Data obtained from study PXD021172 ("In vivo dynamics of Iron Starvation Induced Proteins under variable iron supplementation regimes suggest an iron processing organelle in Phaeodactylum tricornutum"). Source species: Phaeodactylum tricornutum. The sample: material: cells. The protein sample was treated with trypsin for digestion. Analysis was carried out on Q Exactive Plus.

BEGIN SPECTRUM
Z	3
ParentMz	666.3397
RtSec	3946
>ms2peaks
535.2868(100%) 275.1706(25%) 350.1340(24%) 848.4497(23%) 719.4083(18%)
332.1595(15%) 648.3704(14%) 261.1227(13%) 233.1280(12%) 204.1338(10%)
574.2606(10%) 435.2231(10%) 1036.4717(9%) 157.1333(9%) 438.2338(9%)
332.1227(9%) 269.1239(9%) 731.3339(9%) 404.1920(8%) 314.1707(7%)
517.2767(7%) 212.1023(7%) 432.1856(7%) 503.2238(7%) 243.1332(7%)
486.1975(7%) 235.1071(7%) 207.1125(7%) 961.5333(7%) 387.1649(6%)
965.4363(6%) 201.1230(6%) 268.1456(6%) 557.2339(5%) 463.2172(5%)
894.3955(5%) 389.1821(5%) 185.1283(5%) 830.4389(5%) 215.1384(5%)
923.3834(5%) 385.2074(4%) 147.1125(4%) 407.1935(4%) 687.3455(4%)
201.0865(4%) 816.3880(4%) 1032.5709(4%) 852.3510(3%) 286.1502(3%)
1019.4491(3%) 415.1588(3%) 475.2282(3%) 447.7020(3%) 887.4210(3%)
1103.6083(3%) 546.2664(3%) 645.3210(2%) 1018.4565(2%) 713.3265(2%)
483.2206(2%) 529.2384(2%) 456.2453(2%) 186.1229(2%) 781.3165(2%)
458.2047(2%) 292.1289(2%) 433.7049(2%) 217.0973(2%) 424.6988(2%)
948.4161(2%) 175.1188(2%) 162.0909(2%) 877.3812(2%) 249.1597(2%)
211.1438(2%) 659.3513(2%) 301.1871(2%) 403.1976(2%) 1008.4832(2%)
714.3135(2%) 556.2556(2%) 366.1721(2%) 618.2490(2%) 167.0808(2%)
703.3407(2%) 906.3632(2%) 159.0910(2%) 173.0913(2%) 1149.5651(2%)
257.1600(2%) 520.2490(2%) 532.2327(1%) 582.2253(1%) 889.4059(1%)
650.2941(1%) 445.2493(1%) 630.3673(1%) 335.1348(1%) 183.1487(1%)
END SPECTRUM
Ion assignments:
147.1125,y1
157.1333,AI-CO internal
173.0913,EA-CO internal
183.1487,IP-CO internal
185.1283,AI internal
186.1229,y2-H2O
201.0865,EA internal
204.1338,y2
207.1125,a2
211.1438,IP internal
212.1023,PN internal
215.1384,IE-CO internal
217.0973,b2-H2O
233.1280,PY-CO internal
235.1071,b2
243.1332,IE internal
257.1600,y3-H2O
261.1227,PY internal
268.1456,y5++
269.1239,PNG internal
275.1706,y3
292.1289,GYA internal
314.1707,AIE internal
332.1227,b3-H2O
332.1595,PYA internal
335.1348,NGY internal
350.1340,b3
385.2074,AAIE internal
389.1821,PYAG internal
432.1856,PNGY internal
435.2231,a4
438.2338,y4
463.2172,b4
503.2238,PNGYA internal
535.2868,y5
574.2606,PNGYAA internal
648.3704,y6
703.3407,a7
713.3265,b7-H2O
714.3135,b7-NH3
719.4083,y7
731.3339,b7
830.4389,y8-H2O
848.4497,y8
894.3955,b8
948.4161,b9-NH3
961.5333,y9
965.4363,b9
1008.4832,a10
1018.4565,b10-H2O
1019.4491,b10-NH3
1032.5709,y10
1036.4717,b10
1103.6083,y11
1149.5651,b11
Match: FSDIPNGYAAIEAIPYAGK (99%)
Modified residues: none; Protein: Uncharacterized protein (PTTT1_LOCUS19954, A0A8J9SUV6); Position in protein: 101-119; Organism: Phaeodactylum tricornutum; Order taken from the database: F1-S2, P5-G7